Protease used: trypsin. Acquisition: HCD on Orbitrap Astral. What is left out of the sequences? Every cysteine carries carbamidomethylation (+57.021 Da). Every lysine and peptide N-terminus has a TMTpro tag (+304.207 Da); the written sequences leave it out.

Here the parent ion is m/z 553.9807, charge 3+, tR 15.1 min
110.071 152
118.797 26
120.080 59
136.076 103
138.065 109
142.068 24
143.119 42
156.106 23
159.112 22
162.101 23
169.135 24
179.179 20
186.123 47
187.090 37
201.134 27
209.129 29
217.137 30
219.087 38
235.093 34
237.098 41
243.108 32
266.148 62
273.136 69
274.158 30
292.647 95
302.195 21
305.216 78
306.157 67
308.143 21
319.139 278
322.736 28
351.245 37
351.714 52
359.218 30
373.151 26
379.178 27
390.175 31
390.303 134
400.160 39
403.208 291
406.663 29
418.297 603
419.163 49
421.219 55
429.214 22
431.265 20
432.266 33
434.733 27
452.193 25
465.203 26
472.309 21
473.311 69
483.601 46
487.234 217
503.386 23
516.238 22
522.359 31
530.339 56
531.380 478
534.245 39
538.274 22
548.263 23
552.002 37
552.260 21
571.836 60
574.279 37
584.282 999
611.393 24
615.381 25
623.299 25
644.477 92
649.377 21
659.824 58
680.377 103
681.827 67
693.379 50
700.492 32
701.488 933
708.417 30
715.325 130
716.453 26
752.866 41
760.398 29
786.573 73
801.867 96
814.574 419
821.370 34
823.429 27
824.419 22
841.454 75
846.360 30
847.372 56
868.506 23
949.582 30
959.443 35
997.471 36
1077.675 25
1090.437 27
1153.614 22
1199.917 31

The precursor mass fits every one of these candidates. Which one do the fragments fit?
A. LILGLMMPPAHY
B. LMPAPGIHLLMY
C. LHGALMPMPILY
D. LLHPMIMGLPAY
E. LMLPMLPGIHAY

LILGLMMPPAHY, labeled A.

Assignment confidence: 99%
Ion assignments: 110.071 is immonium H, 136.076 is immonium Y, 266.148 is internal-PPA, 292.647 is y5++, 305.216 is cleaved tag, 306.157 is internal-PAH, 319.139 is y2+, 390.175 is y3+, 390.303 is a1+, 403.208 is internal-PPAH, 418.297 is b1+, 487.234 is y4+, 503.386 is a2+, 531.380 is b2+, 584.282 is y5+, 644.477 is b3+, 701.488 is b4+, 715.325 is y6+, 786.573 is a5+, 814.574 is b5+, 846.360 is y7+, 959.443 is y8+